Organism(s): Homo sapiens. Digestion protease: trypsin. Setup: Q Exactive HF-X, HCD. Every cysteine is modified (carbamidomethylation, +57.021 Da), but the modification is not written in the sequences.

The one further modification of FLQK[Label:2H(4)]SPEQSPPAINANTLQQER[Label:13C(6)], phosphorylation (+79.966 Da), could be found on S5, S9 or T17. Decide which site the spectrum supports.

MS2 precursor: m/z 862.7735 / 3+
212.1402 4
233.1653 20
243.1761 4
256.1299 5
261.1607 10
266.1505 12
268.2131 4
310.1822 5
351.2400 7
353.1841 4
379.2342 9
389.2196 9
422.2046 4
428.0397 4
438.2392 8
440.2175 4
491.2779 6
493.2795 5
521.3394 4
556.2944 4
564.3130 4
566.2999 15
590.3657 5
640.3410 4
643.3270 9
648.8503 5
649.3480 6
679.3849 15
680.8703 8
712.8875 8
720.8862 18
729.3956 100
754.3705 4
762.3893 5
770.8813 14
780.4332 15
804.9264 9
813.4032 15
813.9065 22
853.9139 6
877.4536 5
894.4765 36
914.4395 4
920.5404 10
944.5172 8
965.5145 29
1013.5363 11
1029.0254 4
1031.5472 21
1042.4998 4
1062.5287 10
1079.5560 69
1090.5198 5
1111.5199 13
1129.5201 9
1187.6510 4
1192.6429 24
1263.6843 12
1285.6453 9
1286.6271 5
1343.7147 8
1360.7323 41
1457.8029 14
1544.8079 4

The site is S5, and the peptide is written FLQK[Label:2H(4)]S[Phospho]PEQSPPAINANTLQQER[Label:13C(6)]. Ion evidence (b7 at 914.4395, b8 at 1042.4998 and y14 at 1544.8079) fits S5, not S9. The ion evidence from y13^2 at 729.3956, y9 at 1079.5560 and y12 at 1360.7323 matches a modified S5 and not a modification on T17.

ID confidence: 0.99
Assignments: 233.1653: a2, 261.1607: b2, 266.1505: int(PPA), 310.1822: y2, 353.1841: int(SPPA), 379.2342: int(PPAI), 389.2196: b3, 438.2392: y3, 493.2795: int(PPAIN), 521.3394: b4, 564.3130: int(PPAINA), 566.2999: y4, 590.3657: b5-98, 648.8503: b12-98^2, 649.3480: b12-98^2 13C, 679.3849: y5, 680.8703: y12^2, 720.8862: y13-17^2, 729.3956: y13^2, 780.4332: y6, 877.4536: y7-17, 894.4765: y7, 914.4395: b7, 944.5172: b8-98, 965.5145: y8, 1031.5472: b9-98, 1042.4998: b8, 1062.5287: y9-17, 1079.5560: y9, 1111.5199: b9-18, 1129.5201: b9, 1192.6429: y10, 1263.6843: y11, 1343.7147: y12-17, 1360.7323: y12, 1544.8079: y14